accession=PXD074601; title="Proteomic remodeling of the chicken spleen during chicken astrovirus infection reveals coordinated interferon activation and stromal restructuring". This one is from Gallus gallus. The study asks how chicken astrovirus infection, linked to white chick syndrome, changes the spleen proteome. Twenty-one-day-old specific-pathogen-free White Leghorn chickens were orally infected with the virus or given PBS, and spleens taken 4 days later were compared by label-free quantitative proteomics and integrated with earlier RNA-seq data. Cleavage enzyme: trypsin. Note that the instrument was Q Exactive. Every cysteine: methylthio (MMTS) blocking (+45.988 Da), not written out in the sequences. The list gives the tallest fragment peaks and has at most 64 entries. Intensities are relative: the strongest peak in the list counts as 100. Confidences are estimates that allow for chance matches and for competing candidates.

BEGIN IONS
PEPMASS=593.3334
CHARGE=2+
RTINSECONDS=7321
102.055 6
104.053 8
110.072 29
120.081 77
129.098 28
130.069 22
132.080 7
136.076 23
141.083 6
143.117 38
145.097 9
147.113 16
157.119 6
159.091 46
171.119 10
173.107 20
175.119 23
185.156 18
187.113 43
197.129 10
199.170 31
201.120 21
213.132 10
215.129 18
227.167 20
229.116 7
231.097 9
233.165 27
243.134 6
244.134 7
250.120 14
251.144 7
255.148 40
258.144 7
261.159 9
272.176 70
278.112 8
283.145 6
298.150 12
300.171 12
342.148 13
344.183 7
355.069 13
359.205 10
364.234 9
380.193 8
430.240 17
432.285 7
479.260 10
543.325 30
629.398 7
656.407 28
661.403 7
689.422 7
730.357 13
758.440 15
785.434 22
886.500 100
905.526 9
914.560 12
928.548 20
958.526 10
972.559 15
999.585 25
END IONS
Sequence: WLTELLASPR 0.99
PTMs: none; Calculated mass: 1184.6554 Da; Mass error: -2.6 ppm; Backbone bonds with an ion: 7 of 9; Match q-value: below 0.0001; Protein's organism: Gallus gallus; Neutral mass: 1184.652 Da
Fragment assignments:
y1 175.12
y3 359.21
y4 430.24
y5 543.33
y6 656.41
y8 886.50
y9 999.59
b2 300.17
y2-NH3 255.15
internal LTE 344.18
immonium E 102.06
immonium W 159.09